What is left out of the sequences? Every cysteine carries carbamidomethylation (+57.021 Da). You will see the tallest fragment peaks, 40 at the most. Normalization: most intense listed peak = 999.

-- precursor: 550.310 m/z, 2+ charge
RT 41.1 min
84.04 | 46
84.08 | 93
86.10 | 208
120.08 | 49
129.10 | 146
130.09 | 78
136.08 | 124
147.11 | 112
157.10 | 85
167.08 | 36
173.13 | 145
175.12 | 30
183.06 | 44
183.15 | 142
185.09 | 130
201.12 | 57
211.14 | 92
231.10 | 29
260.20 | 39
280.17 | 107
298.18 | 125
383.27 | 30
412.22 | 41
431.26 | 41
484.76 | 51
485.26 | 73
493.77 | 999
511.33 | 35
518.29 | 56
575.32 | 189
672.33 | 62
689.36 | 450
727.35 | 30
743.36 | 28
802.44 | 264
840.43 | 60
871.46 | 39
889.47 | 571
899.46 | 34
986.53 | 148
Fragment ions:
y1+ +K 147.11
y2+ +L 260.20
y4+ +GN 431.26
y5+ +S 518.29
y6+ +G 575.32
y7+ +N 689.36
y8+ +I 802.44
y9+ +S 889.47
y10+ +P 986.53
y10++ 493.77
b2+ +LP 211.14
b3+ +S 298.18
b9+ 840.43
y1-H2O+ 129.10
y1-NH3+ 130.09
y7-NH3+ 672.33
y9-H2O+ 871.46
y10-H2O++ 484.76
y10-NH3++ 485.26
b3-H2O+ 280.17
a2+ 183.15
internal PS-CO 157.10
internal PS-H2O 167.08
internal SI-CO 173.13
internal PS 185.09
internal SI 201.12
internal PSIN 412.22
immonium K-NH3 84.08
immonium L/I 86.10
What it could be:
- LPSINGSGNLK 99%
Formula: C47H82N14O16; Calculated monoisotopic mass: 1098.6033 Da; Bond coverage: 9 of 10; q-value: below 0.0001; Protein: Myelin-associated oligodendrocyte basic protein (KIW84_030383, A0A9D5ATV1); Observed mass: 1098.605 Da; Order not shown by the fragments: G8-N9

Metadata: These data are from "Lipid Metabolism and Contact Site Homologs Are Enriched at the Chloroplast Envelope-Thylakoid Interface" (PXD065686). The sample analysed here came from Lathyrus oleraceus. Sample conditions: material: chloroplast membrane fraction; extract: sucrose gradient membrane fraction, in-gel tryptic digest. Enzymatic digestion was performed using trypsin. Measurements were performed with Orbitrap Eclipse as the instrument.